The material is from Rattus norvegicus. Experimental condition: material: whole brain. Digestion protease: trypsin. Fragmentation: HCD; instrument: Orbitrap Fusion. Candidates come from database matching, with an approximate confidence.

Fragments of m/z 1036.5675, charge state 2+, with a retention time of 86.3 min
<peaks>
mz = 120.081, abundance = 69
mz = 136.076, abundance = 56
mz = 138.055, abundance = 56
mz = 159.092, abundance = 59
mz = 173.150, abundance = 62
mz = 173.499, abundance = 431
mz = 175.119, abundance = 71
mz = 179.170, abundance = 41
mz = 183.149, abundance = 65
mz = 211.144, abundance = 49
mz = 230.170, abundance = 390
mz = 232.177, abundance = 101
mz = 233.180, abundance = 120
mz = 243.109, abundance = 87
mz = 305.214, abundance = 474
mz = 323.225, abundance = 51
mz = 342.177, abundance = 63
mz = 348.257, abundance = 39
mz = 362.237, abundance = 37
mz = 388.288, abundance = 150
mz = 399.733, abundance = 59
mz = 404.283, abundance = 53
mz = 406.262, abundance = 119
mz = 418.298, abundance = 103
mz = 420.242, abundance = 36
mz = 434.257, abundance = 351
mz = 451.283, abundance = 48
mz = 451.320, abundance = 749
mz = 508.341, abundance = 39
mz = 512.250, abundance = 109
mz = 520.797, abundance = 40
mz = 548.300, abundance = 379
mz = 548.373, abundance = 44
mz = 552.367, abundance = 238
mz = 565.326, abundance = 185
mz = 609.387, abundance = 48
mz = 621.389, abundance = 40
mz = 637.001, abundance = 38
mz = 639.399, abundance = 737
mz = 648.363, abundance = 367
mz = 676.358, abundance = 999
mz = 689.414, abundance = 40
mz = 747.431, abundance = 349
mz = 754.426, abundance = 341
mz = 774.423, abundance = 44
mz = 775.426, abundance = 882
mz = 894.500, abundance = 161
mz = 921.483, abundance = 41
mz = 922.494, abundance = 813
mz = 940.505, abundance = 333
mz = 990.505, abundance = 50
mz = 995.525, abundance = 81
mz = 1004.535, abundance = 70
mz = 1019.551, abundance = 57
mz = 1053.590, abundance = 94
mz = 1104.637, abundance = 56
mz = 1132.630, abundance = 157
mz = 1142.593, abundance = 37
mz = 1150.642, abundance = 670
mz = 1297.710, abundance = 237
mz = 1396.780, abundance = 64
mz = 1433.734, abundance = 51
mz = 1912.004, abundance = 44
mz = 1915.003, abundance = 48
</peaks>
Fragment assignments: 451.32 [y1 +K(+304.21)]; 552.37 [y2 +T]; 639.40 [y3 +S]; 754.43 [y4 +D]; 940.51 [y5 +W]; 1053.59 [y6 +L]; 1150.64 [y7 +P]; 1297.71 [y8 +F]; 1396.78 [y9 +V]; 434.26 [b1 +(+304.21)-E]; 548.30 [b2 +N]; 676.36 [b3 +Q]; 775.43 [b4 +V]; 922.49 [b5 +F]; 1019.55 [b6 +P]; 1132.63 [b7 +L]; 1433.73 [b9 +WD]; 621.39 [y3-H2O]; 406.26 [a1]; 648.36 [a3]; 747.43 [a4]; 894.50 [a5]; 1104.64 [a7]; 183.15 [internal PL-CO]; 211.14 [internal PL]; 243.11 [internal NQ]; 342.18 [internal NQV]; 512.25 [internal PLWD]; 120.08 [Imm-F]; 159.09 [Imm-W]; 305.21 [tag ion]
Peptide: (+304.21)-ENQVFPLWDSTK(+304.21) (very high)
Modified residues: a TMTpro tag on the N-terminus and a TMTpro tag on K12
Formula: C83[13C]14H148N18[15N]4O27
Mass error: -1.5 ppm
Intensity explained: 77%
From protein: DmX-like protein 1 (Dmxl1, A0A8I5ZU67)
Organism: Rattus norvegicus
Order not fixed by the main ion series: none